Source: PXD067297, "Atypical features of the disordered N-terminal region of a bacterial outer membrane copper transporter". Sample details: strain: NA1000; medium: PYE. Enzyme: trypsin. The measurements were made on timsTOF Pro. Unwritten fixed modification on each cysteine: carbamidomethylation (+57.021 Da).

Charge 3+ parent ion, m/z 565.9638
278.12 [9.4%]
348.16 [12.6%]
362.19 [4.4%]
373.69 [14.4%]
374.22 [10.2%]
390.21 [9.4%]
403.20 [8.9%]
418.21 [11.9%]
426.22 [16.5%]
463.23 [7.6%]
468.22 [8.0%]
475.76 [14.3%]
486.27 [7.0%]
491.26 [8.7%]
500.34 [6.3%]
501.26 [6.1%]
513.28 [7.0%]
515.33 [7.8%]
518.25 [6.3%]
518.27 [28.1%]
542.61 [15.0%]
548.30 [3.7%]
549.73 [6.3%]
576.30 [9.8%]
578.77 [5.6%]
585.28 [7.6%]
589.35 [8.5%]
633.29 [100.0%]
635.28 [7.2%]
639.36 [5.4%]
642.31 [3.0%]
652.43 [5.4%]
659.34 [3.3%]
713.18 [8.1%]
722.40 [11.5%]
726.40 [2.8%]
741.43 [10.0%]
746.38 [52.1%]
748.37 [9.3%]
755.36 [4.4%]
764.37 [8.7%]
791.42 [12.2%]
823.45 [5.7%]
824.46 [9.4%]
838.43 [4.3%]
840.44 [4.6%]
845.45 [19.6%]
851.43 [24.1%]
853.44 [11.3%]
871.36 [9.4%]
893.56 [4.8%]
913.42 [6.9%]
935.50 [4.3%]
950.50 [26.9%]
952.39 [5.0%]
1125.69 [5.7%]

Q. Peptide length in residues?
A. 14 residues in total.

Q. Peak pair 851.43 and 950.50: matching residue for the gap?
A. The separation is 99.07, consistent with valine (V) at residue mass 99.07.

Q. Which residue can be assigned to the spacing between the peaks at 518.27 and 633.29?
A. That is a gap of 115.02, so it matches aspartate (D) (residue mass 115.03).

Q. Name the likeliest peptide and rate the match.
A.
  LDHPIFQVIDQQSR (very strong)

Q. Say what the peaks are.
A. b3-H2O 348.16; b6²⁺ 362.19; y6²⁺ 373.69; y3 390.21; b7²⁺ 426.22; b4 463.23; b8²⁺ 475.76; internal PIFQ 486.27; y4 518.27; b5 576.30; y5 633.29; y6 746.38; y7 845.45; b7 851.43; b8 950.50

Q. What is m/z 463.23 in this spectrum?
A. The signal at m/z 463.23 corresponds to b4, namely the first 4 residues (LDHP), charge 1+.

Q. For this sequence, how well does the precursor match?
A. m/z (calc) = 565.9653; error = -2.6 ppm.